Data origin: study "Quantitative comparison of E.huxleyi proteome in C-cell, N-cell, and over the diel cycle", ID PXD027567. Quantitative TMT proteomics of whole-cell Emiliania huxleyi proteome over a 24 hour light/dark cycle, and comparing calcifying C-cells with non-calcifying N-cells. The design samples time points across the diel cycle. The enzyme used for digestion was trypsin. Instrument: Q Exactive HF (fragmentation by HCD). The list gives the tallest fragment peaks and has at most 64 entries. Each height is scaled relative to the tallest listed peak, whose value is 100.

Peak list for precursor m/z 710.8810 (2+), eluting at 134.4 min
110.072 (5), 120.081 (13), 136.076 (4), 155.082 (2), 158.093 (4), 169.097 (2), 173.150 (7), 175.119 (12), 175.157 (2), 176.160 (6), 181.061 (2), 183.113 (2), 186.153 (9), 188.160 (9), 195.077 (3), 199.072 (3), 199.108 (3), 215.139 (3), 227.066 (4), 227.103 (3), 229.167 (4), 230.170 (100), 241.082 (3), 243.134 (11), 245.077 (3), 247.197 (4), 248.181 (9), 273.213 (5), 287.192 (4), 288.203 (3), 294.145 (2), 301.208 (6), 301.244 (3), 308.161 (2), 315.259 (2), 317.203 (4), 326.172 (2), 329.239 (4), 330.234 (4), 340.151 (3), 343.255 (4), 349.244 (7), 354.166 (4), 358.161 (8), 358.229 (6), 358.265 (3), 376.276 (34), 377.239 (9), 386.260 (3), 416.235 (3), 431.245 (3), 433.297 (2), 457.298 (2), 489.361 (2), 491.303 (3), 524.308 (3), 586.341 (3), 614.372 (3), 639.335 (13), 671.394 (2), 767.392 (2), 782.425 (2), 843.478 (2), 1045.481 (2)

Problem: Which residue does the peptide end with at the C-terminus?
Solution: Lysine (K)

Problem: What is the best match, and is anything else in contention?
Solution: (+229.16)-FFDQYDK(+229.16)
How sure: 0.98

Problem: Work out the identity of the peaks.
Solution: y1 +K(+229.16) = 376.276; y2 +D = 491.303; y4 +QY = 782.425; b1 +(+229.16)-F = 377.239; b2 +F = 524.308; b3 +D = 639.335; b4 +Q = 767.392; b6 +YD = 1045.481; y1-H2O = 358.265; a1 = 349.244; F immonium = 120.081; Y immonium = 136.076; whole tag = 230.170

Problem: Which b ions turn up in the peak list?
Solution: b1, b2, b3, b4 and b6.

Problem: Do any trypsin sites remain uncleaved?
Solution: No site was missed.